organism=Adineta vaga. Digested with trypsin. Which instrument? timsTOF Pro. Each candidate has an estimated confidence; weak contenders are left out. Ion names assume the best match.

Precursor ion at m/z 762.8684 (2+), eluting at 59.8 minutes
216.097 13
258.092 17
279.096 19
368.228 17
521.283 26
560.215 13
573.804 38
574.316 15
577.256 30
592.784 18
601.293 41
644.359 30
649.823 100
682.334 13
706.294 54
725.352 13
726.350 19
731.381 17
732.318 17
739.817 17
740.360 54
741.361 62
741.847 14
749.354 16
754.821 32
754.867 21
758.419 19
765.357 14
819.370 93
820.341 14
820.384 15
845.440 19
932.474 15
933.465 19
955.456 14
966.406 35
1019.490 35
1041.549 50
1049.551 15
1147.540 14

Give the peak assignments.
| m/z | ion |
|---|---|
| 577.256 | y4 |
| 706.294 | y5 |
| 819.370 | y6 |
| 932.474 | y7 |
| 1019.490 | y8 |
| 1147.540 | y9 |
| 279.096 | b2 |
| 560.215 | y4-NH3 |

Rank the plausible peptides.
DYVQSLLENQC(cam)R (prob. 90%)

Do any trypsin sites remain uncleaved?
None were missed.